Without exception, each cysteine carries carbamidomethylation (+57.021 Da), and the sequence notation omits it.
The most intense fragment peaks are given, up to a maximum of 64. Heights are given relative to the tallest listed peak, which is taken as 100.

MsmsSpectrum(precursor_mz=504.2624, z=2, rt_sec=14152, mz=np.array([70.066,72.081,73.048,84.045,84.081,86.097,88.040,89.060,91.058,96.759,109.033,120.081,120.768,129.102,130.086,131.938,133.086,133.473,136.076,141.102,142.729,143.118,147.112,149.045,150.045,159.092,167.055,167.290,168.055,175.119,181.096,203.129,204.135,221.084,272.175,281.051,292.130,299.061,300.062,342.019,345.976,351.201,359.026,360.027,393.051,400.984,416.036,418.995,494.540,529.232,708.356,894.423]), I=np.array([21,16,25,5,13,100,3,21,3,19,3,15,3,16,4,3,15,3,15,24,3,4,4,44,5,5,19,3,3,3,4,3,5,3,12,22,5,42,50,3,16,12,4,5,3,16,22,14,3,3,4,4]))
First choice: IWDLEFGK (confident, 98%)
PTMs: none; Monoisotopic mass: 1006.5124 Da; Mass error: -2.1 ppm; Share of listed intensity explained: 30%; Cleavages seen: 5 of 7; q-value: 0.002; Measured neutral mass: 1006.510 Da; Stretches of unproven order: D3-E5
Peak annotations: [(147.11, "y(1)"), (204.14, "y(2)"), (351.20, "y(3)"), (708.36, "y(6)"), (894.42, "y(7)"), (129.10, "y(1)-18"), (130.09, "y(1)-17"), (272.18, "a(2)"), (84.05, "imm. E-18"), (84.08, "imm. K-17"), (86.10, "imm. L/I"), (88.04, "imm. D"), (120.08, "imm. F"), (159.09, "imm. W")]

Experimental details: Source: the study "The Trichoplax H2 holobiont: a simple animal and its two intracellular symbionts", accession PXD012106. Taxon: Trichoplax sp. H2. Sample details: material: whole animals. The digesting enzyme was trypsin. Run on Q Exactive, fragmented with HCD.